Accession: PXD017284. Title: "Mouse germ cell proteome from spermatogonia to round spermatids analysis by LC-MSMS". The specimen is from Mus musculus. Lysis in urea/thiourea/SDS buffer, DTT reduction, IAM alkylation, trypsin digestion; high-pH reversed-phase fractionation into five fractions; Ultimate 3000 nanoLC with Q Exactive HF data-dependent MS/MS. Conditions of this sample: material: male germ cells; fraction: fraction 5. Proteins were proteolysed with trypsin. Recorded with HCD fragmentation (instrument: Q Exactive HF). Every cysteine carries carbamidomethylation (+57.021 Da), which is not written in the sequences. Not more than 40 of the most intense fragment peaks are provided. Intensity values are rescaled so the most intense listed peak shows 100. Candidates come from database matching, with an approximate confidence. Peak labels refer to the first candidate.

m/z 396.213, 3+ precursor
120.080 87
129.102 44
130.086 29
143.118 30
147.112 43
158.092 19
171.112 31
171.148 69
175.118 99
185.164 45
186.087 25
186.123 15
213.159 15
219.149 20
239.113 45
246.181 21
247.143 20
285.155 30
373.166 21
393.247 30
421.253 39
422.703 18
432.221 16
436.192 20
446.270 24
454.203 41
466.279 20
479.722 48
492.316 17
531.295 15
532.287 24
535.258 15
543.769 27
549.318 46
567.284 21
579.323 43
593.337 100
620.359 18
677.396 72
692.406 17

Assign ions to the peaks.
* 120.080 = immonium F
* 158.092 = y1-NH3+
* 175.118 = y1+
* 239.113 = b2+
* 421.253 = y3+
* 436.192 = b4-H2O+
* 454.203 = b4+
* 532.287 = y4-NH3+
* 549.318 = y4+
* 567.284 = b5+
* 620.359 = y5+

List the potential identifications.
THSQLAQFVR
Confidence in the match: 99%
Alternatives: nothing close

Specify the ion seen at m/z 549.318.
m/z 549.318: y4+, the last 4 residues (QFVR), charge 1+.

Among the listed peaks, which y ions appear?
y1, y3, y4 and y5.

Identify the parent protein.
ATP-dependent DNA helicase DDX11 (Ddx11, Q6AXC6), residues 233 to 242.

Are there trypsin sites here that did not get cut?
No missed cleavages.